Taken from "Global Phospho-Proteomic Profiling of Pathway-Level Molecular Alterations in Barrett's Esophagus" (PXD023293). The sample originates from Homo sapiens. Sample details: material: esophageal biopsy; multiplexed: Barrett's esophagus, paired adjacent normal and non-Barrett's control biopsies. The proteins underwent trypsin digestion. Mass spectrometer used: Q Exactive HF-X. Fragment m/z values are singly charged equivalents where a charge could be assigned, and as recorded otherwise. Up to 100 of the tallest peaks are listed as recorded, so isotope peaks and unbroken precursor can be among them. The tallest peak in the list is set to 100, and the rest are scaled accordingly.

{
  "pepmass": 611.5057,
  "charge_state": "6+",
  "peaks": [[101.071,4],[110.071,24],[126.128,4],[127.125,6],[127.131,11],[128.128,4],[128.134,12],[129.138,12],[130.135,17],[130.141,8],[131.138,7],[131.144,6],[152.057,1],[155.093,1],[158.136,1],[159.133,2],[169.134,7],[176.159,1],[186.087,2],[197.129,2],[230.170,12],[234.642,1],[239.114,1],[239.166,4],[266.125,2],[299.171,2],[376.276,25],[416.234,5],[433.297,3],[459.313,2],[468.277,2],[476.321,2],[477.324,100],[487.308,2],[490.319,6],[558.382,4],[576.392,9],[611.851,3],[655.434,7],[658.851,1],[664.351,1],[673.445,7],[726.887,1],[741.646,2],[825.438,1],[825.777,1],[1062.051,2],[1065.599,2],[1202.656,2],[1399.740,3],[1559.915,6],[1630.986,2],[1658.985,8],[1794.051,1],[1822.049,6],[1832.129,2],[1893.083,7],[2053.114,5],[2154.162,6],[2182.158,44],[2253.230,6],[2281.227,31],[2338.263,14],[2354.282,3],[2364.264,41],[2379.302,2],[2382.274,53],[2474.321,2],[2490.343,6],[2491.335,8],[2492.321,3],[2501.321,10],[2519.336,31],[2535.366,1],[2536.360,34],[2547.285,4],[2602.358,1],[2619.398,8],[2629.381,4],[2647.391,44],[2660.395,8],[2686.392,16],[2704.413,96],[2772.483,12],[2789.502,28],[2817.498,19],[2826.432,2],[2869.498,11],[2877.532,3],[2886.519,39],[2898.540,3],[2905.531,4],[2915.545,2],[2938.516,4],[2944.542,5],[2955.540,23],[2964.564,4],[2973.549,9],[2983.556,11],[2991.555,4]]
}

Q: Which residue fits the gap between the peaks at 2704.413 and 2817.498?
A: The peaks are 113.085 apart, matching leucine or isoleucine (L/I) with residue mass 113.084.

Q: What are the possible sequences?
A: (+229.16)-ADYEK(+229.16)HK(+229.16)VYAC(+57.02)EVTHQGLSSPVTK(+229.16)
Estimated probability: 99%

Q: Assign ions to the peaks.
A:
mz,ion
376.276,y1
477.324,y2
239.166,y2^2
576.392,y3
673.445,y4
416.234,b2
1065.599,b5
1202.656,b6
1559.915,b7
1658.985,b8
1822.049,b9
1893.083,b10
2053.114,b11
2182.158,b12
2281.227,b13
2382.274,b14
2519.336,b15
2647.391,b16
2704.413,b17
2817.498,b18
2991.555,b20
459.313,y2-18
558.382,y3-18
655.434,y4-18
2364.264,b14-18
2501.321,b15-18
2629.381,b16-18
2686.392,b17-18
2886.519,b19-18
2973.549,b20-18
1630.986,a8
1794.051,a9
2154.162,a12
2253.230,a13
2354.282,a14
2491.335,a15
2619.398,a16
2789.502,a18
169.134,internal PV-28
186.087,internal QG
197.129,internal PV
239.114,internal TH
266.125,internal HQ
299.171,internal QGL
487.308,internal EK(+229.16)
101.071,imm(Q)
110.071,imm(H)
230.170,whole tag
126.128,reporter
127.125,reporter
127.131,reporter
128.128,reporter
128.134,reporter
129.138,reporter
130.135,reporter
130.141,reporter
131.138,reporter
131.144,reporter
2492.321,a15+i

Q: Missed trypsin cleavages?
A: 2 in total, after K5 and K7.

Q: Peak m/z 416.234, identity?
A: The ion b2 accounts for m/z 416.234: the first 2 residues (AD), charge 1+.